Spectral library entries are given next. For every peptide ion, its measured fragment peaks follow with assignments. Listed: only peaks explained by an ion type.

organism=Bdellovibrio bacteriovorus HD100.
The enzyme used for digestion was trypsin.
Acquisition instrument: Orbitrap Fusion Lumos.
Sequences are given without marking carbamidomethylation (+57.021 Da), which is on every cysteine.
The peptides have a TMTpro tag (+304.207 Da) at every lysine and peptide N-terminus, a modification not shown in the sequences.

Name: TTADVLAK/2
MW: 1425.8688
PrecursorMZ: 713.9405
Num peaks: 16
305.215 33 cleaved tag
378.265 10 a1+
406.263 51 b1+
451.321 72 y1+
507.312 17 b2+
522.357 60 y2+
578.347 17 b3+
635.441 50 y3+
693.373 100 b4+
734.509 40 y4+
792.440 72 b5+
849.539 18 y5+
905.530 53 b6+
920.578 16 y6+
976.562 40 b7+
1021.626 18 y7+
Probability correct: 0.99

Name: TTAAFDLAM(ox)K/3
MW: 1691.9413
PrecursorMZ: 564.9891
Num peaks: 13
120.081 38 imm F
263.102 19 int(FD)
305.214 17 cleaved tag
334.140 14 int(AFD)
451.319 100 y1+
507.308 14 b2+
534.358 34 y2-CH4SO+
578.345 47 b3+
598.357 25 y2+
605.394 27 y3-CH4SO+
649.384 86 b4+
669.391 20 y3+
911.479 76 b6+
Probability correct: 0.99

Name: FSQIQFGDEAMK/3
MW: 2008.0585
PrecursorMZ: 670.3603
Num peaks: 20
120.080 29 imm F
242.149 8 int(QI)
302.098 6 int(GDE)
305.214 10 cleaved tag
320.123 8 int(FGD)
451.319 83 y1+
452.281 19 b1+
539.315 15 b2+
582.360 56 y2+
649.365 14 b3-H2O+
653.398 23 y3+
667.372 100 b3+
752.462 6 a4+
780.455 52 b4+
782.442 9 y4+
880.521 6 a5+
897.466 6 y5+
908.511 38 b5+
954.492 11 y6+
1101.555 7 y7+
Probability correct: 0.99

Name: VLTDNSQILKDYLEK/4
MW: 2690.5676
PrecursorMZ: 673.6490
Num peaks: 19
305.214 34 cleaved tag
404.283 40 b1+
451.319 100 y1+
517.366 40 b2+
548.337 16 int(KD)
562.352 13 y2-H2O+
580.362 68 y2+
618.415 32 b3+
661.419 23 int(LKD)
693.444 36 y3+
702.421 18 y6++
702.925 18 y6++ iso1
733.442 44 b4+
758.966 34 y7++
774.501 15 int(ILKD)
815.507 28 y8++
847.482 34 b5+
971.530 14 y5+
1062.574 23 b7+
Probability correct: 0.99